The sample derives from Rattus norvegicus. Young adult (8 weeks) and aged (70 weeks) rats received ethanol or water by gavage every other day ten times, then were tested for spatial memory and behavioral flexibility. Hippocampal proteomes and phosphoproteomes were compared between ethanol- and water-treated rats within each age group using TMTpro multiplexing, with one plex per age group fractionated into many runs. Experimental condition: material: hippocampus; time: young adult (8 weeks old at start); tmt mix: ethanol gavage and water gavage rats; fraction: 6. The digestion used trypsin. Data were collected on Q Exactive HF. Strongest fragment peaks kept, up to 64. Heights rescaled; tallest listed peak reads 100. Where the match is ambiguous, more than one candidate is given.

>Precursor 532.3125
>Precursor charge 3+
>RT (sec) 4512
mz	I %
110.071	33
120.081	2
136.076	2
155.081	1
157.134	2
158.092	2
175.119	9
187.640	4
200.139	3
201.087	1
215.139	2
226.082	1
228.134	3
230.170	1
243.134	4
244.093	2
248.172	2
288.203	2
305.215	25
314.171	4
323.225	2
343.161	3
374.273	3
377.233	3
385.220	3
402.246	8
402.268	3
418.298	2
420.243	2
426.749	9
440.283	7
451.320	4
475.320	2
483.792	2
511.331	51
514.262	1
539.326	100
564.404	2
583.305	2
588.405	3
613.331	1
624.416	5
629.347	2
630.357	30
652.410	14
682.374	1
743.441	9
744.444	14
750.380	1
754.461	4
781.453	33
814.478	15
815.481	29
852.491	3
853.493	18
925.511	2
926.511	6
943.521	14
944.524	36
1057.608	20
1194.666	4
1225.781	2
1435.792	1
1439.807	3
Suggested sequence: [TMTpro]-PHLEAIVENLR
Estimated confidence: 0.99
Competing matches: n/a
Elemental formula: C65[13C]7H120N18[15N]2O20 | Calculated monoisotopic mass: 1593.9163 Da | Intensity explained: 69% | Bonds covered: 9 of 10 | Species: Rattus norvegicus
Peaks accounted for: y(1) at 175.119; y(2) at 288.203; y(3) at 402.246; y(5) at 630.357; y(6) at 743.441; y(7) at 814.478; y(8) at 943.521; b(1) at 402.268; b(2) at 539.326; b(3) at 652.410; b(4) at 781.453; b(5) at 852.491; b(5)++ at 426.749; y(1)-NH3 at 158.092; y(3)-NH3 at 385.220; y(4)-NH3 at 514.262; y(5)-NH3 at 613.331; y(8)-H2O at 925.511; a(1) at 374.273; a(2) at 511.331; a(3) at 624.416; int(NL-CO) at 200.139; int(EA) at 201.087; int(LE-CO) at 215.139; int(EN-H2O) at 226.082; int(NL) at 228.134; int(LE) at 243.134; int(EN) at 244.093; int(LEA) at 314.171; int(VEN) at 343.161; immonium H at 110.071; whole tag at 305.215